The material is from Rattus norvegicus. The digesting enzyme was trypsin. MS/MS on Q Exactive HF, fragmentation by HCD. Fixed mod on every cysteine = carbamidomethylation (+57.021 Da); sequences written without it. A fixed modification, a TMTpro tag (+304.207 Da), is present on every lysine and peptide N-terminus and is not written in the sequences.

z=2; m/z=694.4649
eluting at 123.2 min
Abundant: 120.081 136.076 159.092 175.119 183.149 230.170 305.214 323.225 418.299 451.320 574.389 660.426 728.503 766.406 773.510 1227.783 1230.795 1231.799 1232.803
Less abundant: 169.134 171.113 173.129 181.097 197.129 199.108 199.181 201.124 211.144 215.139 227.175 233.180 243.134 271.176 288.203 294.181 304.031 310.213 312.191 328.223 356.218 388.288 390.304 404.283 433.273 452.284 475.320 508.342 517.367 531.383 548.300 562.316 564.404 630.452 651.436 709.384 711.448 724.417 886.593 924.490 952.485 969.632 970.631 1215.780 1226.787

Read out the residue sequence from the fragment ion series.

For the precursor at m/z 694.4649 in charge state 2+, the neutral mass is 1386.915 Da.

The y series goes from the C-terminus, and its starting value is water plus a proton (19.018):
y1 175.119: +156.101 = R
y2 288.203: +113.084 = L/I
y? 728.503: +440.300 = an unassigned stretch
y? 970.631: +242.128 = maybe E + L/I; order not shown
Subtracting the last y ion from MH+: 417.29 = L/I with the terminal +304.21

Stepping through the b ions from the N-terminus, beginning from a proton (1.007):
b1 418.299: +417.292 = L/I with the terminal +304.21
b2 531.383: +113.084 = L/I
b3 660.426: +129.043 = E
b4 773.510: +113.084 = L/I
b5 886.593: +113.083 = L/I

b 886.593 plus y 288.203 differs from the neutral mass plus two protons by 214.13 = maybe L/I + T; order not shown

Together the steps give LLELL<214.13>LR, with each open stretch written as its mass. Each L may be isoleucine.

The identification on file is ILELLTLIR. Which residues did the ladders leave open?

214.13 = TL (calculated 214.132)
The peptide's calculated mass is 1386.913 Da.

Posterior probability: 99%
Peak identities: 175.119 [y1], 271.176 [y2-NH3], 288.203 [y2], 305.214 [tag ion], 310.213 [int LLT-H2O], 328.223 [int LLT], 356.218 [int LEL], 390.304 [a1], 418.299 [b1], 531.383 [b2], 660.426 [b3], 728.503 [y6], 773.510 [b4], 886.593 [b5], 969.632 [b6-H2O], 970.631 [y8]